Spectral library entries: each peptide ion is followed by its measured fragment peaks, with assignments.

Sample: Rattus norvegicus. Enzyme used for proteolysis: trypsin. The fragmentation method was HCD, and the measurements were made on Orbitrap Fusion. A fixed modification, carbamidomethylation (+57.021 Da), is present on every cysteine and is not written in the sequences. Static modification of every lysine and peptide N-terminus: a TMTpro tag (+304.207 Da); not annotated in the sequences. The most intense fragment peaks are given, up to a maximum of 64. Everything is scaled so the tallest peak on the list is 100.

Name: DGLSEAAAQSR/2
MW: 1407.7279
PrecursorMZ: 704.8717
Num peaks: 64
158.092 7 y1-NH3
173.500 25
175.119 25 y1
230.170 14
233.180 5
245.124 7 y2-NH3
262.151 5 y2
288.118 4 int(SEA)
288.203 3
305.214 3 whole tag
322.241 3
348.256 3
348.901 3
355.172 3
356.157 5
373.183 7 y3-NH3
390.210 5 y3
394.709 17
403.714 6
420.241 24 b1
427.194 6
439.232 11
444.220 5 y4-NH3
451.319 5
461.247 4 y4
477.262 7 b2
532.284 8 y5
562.351 7 a3
590.346 12 b3
595.316 4
603.320 25 y6
616.831 5
648.829 5
659.368 4 b4-H2O
677.379 5 b4
695.866 11 prec-H2O^2
696.916 3
732.365 3 y7
806.421 14 b5
819.395 10 y8
849.463 4 a6
877.458 14 b6
902.913 3
932.481 4 y9
948.496 9 b7
971.491 5 y10-H2O
989.500 100 y10
1019.531 5 b8
1161.548 3
1176.558 4
1179.571 7
1230.578 7
1233.588 3
1234.594 6
1235.605 8
1236.596 10
1247.599 35
1248.600 46
1251.609 32
1252.614 32
1253.616 55
1254.735 3
1255.736 3
1282.619 3
Reliability: very high, 99%

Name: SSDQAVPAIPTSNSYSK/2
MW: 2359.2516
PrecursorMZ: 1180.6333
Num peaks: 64
169.097 5 int(PA)
173.498 6
173.503 4
199.107 2 int(PT)
230.170 16
232.177 3
233.180 4
268.129 2
282.182 3 int(PAI)
305.214 14 whole tag
364.252 3 a1
376.288 2
388.288 7
392.246 13 b1
400.183 3 int(PTSN)
404.282 3
451.320 19 y1
479.278 5 b2
487.214 2 int(PTSNS)
496.304 2
533.325 2
538.352 26 y2
593.302 2
594.305 43 b3
611.331 3
623.370 2
650.276 2 int(PTSNSY)
694.369 7 a4
701.415 10 y3
721.359 2
722.363 46 b4
765.405 18 a5
775.389 4 b5-H2O
776.370 3 b5-NH3
788.447 10 y4
792.398 5
793.400 100 b5
864.474 18 a6
874.458 4 b6-H2O
879.484 2
883.415 2
891.468 4
892.468 95 b6
896.515 14
902.490 5 y5
958.459 4
989.521 14 b7
1027.485 2
1030.495 2
1032.562 5 a8
1060.558 18 b8
1090.570 4 y7
1145.647 4 a9
1164.589 2
1169.612 6 y8-H2O
1170.601 4 y8-NH3
1173.641 13 b9
1186.616 2
1187.621 63 y8
1245.734 5
1300.705 8 y9
1313.674 2
1468.793 23 y11
1567.865 3 y12
Reliability: very high, 99%

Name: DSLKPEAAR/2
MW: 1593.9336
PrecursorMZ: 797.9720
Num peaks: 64
173.501 74
175.119 42 y1
230.170 27
232.177 7
233.180 17
242.285 6
246.156 8 y2
253.523 8
305.214 33 whole tag
317.193 50 y3
323.225 20
333.074 7
359.203 14
376.289 9
388.288 25
418.297 8
418.736 6
420.241 31 b1
426.767 9
442.372 7
451.319 15
507.272 12 b2
543.288 36 y5
562.313 8
588.357 46 y8^2
620.357 9 b3
674.346 12
712.062 6
717.929 6
734.437 8
735.034 7
766.412 17
784.045 8
788.970 8 prec-H2O^2
789.460 28 prec-NH3^2
790.101 6
881.691 8
892.521 12
896.536 11
898.537 7
975.588 10 y6
1052.659 12 b4
1069.042 6
1070.543 8
1122.639 6
1135.620 7
1148.905 6
1158.676 9 y8-NH3
1175.705 84 y8
1278.755 9 b6
1311.296 8
1362.766 10
1365.782 9
1416.778 13
1421.802 17
1422.794 20
1433.802 45
1434.803 80
1437.814 57
1438.818 59
1439.821 100
1444.339 7
1467.811 7
1469.815 8
Reliability: very high, 99%